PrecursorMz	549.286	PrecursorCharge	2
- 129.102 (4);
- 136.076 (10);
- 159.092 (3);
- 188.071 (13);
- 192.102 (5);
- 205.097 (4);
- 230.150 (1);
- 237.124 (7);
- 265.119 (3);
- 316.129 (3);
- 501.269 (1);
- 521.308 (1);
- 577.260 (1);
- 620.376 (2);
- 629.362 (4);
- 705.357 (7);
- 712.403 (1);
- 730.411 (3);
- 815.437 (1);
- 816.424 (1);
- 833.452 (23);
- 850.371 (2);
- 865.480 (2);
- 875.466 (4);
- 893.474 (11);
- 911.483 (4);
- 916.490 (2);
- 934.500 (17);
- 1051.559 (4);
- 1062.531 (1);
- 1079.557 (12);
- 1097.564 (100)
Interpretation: YTKKVGSEW (99%)
Chemical formula: C51H76N12O15
Intensity explained: 79%
From protein: 5'-3' exoribonuclease 1 (XRN1, Q8IZH2)
Organism: Homo sapiens
Measured neutral mass: 1096.557 Da
Assignments:
ion	m/z
y1	205.097
y5	577.260
y6	705.357
y7	833.452
y8	934.500
b2	265.119
b4	521.308
b5	620.376
b8	893.474
y2-18	316.129
y7-18	815.437
y7-17	816.424
y8-18	916.490
b8-18	875.466
a2	237.124
a8	865.480
precursor	1097.564
imm(Y)	136.076
imm(W)	159.092

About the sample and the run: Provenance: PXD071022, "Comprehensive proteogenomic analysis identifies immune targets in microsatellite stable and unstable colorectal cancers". The origin of the sample is Homo sapiens. Proteolytic digestion was not part of the sample preparation. Measured on Orbitrap Ascend.